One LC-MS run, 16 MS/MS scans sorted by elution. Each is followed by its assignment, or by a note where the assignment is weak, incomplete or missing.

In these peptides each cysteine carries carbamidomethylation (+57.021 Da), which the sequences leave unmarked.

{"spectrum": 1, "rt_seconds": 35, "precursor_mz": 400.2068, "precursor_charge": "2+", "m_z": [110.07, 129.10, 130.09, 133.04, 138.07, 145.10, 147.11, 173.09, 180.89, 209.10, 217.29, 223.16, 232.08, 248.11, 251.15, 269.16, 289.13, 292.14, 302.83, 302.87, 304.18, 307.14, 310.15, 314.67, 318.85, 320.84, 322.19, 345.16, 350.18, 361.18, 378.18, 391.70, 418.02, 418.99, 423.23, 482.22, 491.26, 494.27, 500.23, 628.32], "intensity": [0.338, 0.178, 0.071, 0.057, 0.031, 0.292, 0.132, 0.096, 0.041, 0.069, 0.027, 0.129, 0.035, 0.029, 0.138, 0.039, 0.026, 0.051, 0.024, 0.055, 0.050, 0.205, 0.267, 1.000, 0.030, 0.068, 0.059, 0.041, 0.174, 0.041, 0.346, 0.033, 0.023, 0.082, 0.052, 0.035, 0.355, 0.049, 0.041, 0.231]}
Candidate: none found

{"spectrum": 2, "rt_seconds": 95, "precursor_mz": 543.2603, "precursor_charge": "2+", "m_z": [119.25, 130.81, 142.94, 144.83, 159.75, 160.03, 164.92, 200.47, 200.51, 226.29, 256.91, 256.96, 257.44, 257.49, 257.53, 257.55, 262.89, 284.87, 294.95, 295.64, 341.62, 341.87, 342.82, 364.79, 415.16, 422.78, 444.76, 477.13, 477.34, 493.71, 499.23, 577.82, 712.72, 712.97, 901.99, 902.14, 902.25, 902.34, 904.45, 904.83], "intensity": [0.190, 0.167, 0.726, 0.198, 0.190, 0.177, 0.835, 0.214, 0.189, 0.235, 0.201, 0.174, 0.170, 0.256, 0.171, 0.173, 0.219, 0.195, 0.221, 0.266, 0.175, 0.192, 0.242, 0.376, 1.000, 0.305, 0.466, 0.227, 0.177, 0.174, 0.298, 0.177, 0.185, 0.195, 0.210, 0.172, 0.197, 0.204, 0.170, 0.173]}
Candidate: no peptide assigned

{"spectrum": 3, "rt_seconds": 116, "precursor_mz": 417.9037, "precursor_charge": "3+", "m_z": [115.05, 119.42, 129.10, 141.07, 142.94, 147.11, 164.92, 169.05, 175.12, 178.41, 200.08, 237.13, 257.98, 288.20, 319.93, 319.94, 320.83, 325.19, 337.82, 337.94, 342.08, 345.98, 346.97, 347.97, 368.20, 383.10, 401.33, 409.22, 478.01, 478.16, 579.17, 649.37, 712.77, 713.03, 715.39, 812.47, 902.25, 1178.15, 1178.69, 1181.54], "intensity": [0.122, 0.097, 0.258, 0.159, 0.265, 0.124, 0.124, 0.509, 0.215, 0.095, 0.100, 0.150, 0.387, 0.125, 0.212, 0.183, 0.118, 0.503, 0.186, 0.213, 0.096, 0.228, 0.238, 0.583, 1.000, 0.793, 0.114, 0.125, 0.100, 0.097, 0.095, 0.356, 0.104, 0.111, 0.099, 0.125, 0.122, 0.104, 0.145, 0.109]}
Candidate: unidentified

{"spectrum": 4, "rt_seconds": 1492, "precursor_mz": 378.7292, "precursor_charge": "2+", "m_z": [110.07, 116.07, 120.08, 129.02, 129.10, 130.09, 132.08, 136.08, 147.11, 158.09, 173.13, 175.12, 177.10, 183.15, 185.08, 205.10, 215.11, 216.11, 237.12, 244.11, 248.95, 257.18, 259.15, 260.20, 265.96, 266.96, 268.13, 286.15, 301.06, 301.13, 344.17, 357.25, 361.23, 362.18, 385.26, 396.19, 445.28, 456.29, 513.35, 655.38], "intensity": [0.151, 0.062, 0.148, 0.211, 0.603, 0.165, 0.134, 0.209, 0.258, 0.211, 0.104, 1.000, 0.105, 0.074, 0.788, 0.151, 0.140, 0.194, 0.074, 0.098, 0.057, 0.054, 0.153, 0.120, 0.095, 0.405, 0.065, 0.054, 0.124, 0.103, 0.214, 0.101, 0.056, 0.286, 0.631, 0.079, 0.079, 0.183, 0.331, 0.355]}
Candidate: no confident match

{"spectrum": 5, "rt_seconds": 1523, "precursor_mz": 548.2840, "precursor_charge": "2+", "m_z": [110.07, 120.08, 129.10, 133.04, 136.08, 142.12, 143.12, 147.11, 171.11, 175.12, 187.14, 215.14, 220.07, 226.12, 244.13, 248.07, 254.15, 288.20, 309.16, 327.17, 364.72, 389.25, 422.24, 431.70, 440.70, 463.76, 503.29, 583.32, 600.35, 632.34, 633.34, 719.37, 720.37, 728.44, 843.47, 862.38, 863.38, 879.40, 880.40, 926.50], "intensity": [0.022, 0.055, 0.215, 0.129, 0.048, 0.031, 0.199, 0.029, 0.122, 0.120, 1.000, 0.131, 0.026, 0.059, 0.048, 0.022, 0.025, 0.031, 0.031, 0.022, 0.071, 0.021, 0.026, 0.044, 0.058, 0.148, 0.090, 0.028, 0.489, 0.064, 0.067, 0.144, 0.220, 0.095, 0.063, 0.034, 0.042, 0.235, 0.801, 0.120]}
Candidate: no confident match
Some peaks fit a peptide that may have been co-isolated: TICSENTLR (2+, m/z 547.27): 175.12 y1 | 215.14 b2 | 288.20 y2 | 389.25 y3 | 503.29 y4 | 632.34 y5 | 719.37 y6 | 879.40 y7

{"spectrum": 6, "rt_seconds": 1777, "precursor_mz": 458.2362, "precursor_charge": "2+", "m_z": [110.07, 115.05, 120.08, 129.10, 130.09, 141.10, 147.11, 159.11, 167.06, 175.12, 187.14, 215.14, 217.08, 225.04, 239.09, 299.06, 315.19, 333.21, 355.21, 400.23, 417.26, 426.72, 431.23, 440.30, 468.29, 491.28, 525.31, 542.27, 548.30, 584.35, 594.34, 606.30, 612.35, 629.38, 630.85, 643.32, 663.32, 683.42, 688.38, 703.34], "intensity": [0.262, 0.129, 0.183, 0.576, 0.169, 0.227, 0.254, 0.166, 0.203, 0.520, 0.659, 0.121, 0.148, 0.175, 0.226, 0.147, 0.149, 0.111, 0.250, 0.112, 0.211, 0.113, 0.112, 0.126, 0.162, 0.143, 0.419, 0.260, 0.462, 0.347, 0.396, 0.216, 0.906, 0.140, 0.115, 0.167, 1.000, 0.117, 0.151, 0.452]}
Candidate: unidentified

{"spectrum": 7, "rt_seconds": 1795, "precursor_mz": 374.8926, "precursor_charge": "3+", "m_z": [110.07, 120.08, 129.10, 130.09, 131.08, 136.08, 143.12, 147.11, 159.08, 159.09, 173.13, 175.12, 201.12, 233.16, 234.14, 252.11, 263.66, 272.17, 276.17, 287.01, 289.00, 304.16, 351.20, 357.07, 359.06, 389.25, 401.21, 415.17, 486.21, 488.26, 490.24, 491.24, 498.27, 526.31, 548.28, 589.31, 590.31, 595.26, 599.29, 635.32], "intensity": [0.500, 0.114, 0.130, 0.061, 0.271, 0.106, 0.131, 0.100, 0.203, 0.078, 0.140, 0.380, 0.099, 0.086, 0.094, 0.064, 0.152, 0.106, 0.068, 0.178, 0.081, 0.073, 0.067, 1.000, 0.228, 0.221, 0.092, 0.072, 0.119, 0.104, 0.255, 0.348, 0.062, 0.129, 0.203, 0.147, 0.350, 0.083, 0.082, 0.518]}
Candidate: VK[+114.0429]IVAPPER - 60%
What each peak is: 175.12 y1 | 304.16 y2 | 401.21 y3 | 498.27 y4
Probably mixed in: HNYALHLTR (3+, m/z 375.54): 252.11 b2 | 276.17 y2 | 389.25 y3 | 415.17 b3 | 486.21 b4 | 526.31 y4 | 599.29 b5

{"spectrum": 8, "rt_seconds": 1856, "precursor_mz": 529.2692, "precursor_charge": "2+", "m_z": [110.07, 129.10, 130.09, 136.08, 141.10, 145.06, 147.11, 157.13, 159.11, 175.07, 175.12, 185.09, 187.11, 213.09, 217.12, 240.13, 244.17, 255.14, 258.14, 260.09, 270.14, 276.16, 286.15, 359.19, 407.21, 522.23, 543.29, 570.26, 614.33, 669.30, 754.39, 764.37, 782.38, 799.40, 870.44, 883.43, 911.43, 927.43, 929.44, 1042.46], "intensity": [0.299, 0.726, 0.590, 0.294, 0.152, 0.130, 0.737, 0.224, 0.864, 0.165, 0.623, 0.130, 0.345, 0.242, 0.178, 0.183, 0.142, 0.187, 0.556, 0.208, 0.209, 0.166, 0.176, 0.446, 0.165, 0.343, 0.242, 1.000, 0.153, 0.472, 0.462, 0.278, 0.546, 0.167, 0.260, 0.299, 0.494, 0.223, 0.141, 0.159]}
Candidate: FRDYSIEK - 65%
What each peak is: 129.10 y1-H2O | 130.09 y1-NH3 | 136.08 Imm-Y | 147.11 y1 | 258.14 y2-H2O | 276.16 y2 | 522.23 RDYS internal | 669.30 b5 | 754.39 a6 | 764.37 b6-H2O | 782.38 b6 | 883.43 a7 | 911.43 b7

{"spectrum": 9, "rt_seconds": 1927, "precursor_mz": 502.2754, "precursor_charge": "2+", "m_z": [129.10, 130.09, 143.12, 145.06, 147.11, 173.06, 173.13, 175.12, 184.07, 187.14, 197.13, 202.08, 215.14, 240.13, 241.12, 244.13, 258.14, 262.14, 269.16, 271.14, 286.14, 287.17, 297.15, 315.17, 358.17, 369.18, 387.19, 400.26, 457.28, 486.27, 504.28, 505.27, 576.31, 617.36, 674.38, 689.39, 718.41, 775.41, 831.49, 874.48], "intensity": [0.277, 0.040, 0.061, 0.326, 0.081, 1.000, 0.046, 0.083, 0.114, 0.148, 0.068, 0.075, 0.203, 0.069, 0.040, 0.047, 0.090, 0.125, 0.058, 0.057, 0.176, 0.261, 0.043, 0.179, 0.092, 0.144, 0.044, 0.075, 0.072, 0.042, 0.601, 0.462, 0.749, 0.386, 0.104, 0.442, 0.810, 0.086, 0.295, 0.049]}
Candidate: unidentified

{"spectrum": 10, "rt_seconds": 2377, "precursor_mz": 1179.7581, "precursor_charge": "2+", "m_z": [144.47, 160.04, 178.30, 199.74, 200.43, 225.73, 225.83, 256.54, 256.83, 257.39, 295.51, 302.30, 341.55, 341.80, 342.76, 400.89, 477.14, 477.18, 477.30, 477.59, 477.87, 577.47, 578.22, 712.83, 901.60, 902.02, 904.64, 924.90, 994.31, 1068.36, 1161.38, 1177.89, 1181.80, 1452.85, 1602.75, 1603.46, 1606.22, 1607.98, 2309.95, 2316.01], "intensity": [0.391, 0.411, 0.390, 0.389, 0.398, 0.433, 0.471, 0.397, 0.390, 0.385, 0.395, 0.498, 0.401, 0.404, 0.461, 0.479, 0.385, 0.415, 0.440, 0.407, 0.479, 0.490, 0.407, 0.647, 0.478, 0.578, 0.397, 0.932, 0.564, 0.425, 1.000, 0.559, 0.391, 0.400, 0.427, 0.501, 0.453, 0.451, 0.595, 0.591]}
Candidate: unassigned

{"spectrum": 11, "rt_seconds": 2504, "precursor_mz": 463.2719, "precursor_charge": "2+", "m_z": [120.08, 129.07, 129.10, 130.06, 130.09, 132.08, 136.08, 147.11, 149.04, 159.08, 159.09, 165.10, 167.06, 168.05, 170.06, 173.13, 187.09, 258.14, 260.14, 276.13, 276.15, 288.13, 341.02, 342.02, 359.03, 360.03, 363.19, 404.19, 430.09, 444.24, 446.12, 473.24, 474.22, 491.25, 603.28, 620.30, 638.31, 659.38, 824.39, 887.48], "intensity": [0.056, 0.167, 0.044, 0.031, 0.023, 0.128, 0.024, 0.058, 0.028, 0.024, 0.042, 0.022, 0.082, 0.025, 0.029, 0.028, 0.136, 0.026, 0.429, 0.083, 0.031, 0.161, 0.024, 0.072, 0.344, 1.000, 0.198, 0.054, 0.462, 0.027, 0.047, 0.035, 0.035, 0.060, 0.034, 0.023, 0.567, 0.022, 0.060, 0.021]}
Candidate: SIPSPLPSK - 30%
What each peak is: 129.10 y1-H2O | 130.09 y1-NH3 | 147.11 y1 | 173.13 a2
Probably mixed in: TWFQSEK (2+, m/z 463.22): 276.15 y2 | 288.13 b2 | 363.19 y3 | 491.25 y4 | 638.31 y5 | 824.39 y6

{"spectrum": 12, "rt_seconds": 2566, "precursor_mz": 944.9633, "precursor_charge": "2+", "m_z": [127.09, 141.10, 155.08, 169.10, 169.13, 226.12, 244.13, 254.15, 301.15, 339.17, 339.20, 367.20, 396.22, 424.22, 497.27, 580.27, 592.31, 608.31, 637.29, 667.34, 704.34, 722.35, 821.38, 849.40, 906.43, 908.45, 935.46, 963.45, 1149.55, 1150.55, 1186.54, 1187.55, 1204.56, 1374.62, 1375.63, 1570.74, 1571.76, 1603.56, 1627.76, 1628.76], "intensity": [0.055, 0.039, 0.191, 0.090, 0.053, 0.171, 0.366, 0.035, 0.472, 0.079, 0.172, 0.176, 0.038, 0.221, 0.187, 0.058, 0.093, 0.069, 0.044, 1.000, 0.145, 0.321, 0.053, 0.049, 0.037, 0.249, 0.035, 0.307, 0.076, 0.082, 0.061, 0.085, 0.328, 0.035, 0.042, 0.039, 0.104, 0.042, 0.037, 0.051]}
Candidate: unknown

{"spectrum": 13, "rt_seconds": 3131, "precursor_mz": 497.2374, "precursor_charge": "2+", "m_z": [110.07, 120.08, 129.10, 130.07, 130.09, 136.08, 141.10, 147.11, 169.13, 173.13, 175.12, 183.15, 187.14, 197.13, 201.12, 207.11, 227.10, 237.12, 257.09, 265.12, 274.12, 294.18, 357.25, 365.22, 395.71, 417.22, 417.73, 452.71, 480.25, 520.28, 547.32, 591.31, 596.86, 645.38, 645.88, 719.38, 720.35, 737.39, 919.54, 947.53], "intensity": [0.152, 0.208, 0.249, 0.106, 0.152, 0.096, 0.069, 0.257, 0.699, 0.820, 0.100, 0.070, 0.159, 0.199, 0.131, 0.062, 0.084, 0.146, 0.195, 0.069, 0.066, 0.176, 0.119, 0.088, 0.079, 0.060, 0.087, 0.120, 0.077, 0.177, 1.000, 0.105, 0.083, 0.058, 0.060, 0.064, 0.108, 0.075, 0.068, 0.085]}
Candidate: none found

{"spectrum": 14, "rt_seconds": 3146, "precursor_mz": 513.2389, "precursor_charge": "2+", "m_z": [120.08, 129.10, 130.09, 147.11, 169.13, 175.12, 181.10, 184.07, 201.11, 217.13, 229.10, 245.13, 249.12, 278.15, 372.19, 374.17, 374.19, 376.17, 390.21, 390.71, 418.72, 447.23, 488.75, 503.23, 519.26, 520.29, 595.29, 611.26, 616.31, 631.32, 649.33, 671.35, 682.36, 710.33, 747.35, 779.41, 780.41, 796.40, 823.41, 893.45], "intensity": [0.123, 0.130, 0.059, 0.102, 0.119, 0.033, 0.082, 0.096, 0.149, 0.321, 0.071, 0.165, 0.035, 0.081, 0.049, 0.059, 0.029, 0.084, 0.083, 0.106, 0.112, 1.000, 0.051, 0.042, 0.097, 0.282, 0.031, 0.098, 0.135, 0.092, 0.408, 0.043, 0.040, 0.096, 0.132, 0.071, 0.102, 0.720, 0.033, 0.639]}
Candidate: SDIVCFER - 75%
What each peak is: 120.08 Imm-F | 175.12 y1 | 611.26 y4 | 710.33 y5 | 823.41 y6

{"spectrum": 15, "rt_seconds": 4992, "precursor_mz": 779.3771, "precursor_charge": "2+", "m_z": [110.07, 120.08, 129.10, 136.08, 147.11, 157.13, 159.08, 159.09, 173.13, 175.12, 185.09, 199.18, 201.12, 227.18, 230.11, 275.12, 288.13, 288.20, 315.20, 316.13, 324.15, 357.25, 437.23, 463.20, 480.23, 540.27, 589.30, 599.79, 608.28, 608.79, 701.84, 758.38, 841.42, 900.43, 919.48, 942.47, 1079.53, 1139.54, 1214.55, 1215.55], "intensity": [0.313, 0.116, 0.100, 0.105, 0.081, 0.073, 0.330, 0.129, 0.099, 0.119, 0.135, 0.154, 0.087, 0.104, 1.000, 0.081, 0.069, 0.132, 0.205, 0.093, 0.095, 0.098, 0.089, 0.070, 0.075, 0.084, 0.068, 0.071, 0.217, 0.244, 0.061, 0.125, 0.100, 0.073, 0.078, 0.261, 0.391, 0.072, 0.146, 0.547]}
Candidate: not identified

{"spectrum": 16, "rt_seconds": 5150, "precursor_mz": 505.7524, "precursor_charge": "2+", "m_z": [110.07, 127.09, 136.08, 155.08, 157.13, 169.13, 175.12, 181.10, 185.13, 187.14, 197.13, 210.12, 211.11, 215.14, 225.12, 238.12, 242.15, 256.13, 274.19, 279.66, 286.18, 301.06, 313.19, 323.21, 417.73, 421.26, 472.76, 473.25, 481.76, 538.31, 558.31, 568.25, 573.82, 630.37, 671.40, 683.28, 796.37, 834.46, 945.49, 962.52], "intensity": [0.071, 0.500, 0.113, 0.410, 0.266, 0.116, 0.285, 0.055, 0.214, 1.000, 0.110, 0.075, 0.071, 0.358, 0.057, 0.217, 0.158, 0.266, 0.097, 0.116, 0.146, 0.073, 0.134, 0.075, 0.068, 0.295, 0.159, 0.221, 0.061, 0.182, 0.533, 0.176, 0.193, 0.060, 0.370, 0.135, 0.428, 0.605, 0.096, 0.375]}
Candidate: TILDMFDR - 85%
What each peak is: 175.12 y1 | 187.14 a2 | 197.13 b2-H2O | 215.14 b2 | 568.25 y4 | 683.28 y5 | 796.37 y6
Probably mixed in: GPTLALQYLHFVR (3+, m/z 505.62): 155.08 b2 | 256.13 b3 | 274.19 y2 | 421.26 y3 | 558.31 y4 | 671.40 y5 | 834.46 y6 | 962.52 y7

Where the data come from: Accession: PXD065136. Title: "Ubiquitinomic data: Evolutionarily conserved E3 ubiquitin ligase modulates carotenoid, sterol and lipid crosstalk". Species of origin: Phaffia rhodozyma. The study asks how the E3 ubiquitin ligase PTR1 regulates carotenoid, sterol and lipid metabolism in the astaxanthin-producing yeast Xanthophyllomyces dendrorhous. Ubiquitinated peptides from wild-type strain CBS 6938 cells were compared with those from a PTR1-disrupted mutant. Sample conditions: strain: CBS 6938; material: cells; time: 12 h culture; extract: K-ε-GG ubiquitin remnant peptide enrichment. The protease here was trypsin. Recorded with HCD fragmentation (instrument: Q Exactive HF-X).